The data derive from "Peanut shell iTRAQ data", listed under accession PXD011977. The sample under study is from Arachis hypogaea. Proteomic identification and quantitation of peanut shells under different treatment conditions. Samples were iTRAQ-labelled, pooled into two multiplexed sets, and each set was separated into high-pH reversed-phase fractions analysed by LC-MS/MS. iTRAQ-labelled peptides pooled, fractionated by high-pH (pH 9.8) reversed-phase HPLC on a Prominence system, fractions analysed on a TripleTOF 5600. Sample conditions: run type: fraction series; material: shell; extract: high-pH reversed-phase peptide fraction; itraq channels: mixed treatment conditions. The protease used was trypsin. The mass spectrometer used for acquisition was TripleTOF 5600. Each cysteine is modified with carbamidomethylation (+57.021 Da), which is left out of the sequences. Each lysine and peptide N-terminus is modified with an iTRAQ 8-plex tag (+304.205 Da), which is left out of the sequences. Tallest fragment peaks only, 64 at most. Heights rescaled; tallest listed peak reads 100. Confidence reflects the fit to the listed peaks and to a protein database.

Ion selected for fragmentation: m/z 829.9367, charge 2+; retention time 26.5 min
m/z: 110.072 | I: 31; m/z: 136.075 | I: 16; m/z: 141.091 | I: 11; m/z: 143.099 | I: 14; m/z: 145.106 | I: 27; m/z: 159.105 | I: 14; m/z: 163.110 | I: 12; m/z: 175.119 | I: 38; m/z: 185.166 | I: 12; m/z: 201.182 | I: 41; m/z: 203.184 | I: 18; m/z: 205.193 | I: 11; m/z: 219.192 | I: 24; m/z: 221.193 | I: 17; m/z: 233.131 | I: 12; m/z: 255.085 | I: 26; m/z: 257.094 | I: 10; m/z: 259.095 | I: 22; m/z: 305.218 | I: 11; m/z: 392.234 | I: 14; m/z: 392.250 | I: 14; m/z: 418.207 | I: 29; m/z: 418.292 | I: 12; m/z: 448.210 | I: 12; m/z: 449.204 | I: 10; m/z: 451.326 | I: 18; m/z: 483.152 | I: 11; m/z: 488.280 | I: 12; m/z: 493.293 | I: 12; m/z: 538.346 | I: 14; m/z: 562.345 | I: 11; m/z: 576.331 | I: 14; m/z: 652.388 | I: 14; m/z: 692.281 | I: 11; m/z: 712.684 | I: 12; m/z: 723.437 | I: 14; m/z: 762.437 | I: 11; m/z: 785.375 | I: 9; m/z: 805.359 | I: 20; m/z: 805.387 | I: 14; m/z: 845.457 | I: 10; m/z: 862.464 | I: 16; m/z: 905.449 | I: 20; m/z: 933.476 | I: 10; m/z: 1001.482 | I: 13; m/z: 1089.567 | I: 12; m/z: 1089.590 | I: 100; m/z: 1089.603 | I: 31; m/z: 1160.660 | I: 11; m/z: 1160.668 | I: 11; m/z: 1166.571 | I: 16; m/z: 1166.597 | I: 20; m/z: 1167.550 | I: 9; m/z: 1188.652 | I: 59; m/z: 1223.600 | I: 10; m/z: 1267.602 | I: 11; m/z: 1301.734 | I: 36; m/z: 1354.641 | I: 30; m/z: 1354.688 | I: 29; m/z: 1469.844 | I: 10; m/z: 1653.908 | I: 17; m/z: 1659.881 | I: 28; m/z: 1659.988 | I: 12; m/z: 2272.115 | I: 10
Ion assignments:
175.119: y1
418.207: y3
1166.597: y9
392.250: b1
493.293: b2
562.345: a3
136.075: Imm-Y
ID: STPYILFDQDR
P(correct): 35%
Alternatives: none